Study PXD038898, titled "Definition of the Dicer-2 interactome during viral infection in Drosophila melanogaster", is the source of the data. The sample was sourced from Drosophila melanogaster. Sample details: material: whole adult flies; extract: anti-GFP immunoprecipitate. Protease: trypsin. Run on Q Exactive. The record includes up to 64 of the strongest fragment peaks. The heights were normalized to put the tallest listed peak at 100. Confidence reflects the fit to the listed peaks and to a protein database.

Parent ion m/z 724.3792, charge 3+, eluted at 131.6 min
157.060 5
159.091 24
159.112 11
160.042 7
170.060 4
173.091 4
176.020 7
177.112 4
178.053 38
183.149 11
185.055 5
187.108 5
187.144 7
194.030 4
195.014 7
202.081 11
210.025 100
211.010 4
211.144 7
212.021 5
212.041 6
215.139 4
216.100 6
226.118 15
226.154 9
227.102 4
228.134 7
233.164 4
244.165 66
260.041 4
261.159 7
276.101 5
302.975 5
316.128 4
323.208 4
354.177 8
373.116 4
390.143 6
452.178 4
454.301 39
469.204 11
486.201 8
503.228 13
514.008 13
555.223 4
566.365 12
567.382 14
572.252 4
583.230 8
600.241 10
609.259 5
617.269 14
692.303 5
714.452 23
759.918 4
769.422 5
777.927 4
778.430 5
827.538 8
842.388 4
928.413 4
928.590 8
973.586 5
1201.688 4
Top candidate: SGMNLNPQQDGTTLFIPIPK
Estimated confidence: confident
PTMs: none
Calculated mass: 2170.1092 Da
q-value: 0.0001
Organism: Drosophila melanogaster
Measured neutral mass: 2170.116 Da
Order taken from the database: S1-M3, P7-Q8, D10-T12, P17-I18, P19-K20
Ion assignments: y_2 at 244.165, y_4 at 454.301, y_5 at 567.382, y_6 at 714.452, y_7 at 827.538, y_8 at 928.590, y_11 at 1201.688, y_14^2 at 777.927, b_3 at 276.101, b_4 at 390.143, b_5 at 503.228, b_6 at 617.269, b_8 at 842.388, y_2-H2O at 226.154, y_14-NH3^2 at 769.422, b_4-NH3 at 373.116, b_5-NH3 at 486.201, b_6-NH3 at 600.241, int PQQ at 354.177, int PQQD at 469.204, y_14^2+i at 778.430